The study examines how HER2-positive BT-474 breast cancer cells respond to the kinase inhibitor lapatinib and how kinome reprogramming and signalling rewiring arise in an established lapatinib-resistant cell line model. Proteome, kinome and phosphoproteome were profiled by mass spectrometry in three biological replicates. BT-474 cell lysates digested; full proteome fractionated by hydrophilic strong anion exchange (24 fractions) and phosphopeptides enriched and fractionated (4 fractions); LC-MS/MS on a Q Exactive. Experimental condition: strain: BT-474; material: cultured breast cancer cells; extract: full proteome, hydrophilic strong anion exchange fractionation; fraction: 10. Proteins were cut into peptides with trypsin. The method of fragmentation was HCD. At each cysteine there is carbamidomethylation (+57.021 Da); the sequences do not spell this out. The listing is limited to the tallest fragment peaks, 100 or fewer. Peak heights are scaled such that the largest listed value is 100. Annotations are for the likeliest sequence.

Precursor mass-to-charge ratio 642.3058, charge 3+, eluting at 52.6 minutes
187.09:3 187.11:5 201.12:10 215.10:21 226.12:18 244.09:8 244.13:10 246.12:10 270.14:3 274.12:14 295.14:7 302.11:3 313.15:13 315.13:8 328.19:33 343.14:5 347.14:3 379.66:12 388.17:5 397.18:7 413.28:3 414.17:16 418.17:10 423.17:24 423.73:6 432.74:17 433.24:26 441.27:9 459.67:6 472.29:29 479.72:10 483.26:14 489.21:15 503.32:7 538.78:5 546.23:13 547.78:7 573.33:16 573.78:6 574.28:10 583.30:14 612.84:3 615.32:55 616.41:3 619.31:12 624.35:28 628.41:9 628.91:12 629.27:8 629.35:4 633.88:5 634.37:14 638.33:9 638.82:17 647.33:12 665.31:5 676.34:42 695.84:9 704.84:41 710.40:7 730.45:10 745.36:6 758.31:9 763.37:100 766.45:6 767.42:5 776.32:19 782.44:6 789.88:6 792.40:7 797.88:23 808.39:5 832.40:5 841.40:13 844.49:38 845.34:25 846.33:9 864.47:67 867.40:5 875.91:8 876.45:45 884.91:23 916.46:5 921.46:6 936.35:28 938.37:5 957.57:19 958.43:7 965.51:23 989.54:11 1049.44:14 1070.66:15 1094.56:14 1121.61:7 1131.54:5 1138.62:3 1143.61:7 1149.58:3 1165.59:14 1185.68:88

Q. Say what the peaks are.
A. 472.29 -> y4, 573.33 -> y5 +T, 710.40 -> y6 +H, 767.42 -> y7 +G, 864.47 -> y8 +P, 432.74 -> y8++, 965.51 -> y9 +T, 483.26 -> y9++, 1094.56 -> y10 +E, 547.78 -> y10++, 1165.59 -> y11 +A, 583.30 -> y11++, 647.33 -> y12++ +Q, 704.84 -> y13++ +D, 797.88 -> y14++ +W, 841.40 -> y15++ +S, 884.91 -> y16++ +S, 244.13 -> b2 +(carb)-LS, 875.91 -> b16++, 423.73 -> y8-H2O++, 538.78 -> y10-H2O++, 638.33 -> y12-H2O++, 638.82 -> y12-NH3++, 695.84 -> y13-H2O++, 832.40 -> y15-H2O++, 226.12 -> b2-H2O, 313.15 -> b3-H2O, 315.13 -> int(DQA)

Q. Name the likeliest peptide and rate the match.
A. (carb)-LSSWDQAETPGHTPSLR
Estimated confidence: 99%
Alternatives: -

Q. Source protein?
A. Splicing factor 3B subunit 1 (SF3B1, O75533), residues 215 to 231.

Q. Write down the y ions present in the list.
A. y4, y5, y6, y7, y8, y9, y10, y11, y12, y13, y14, y15 and y16.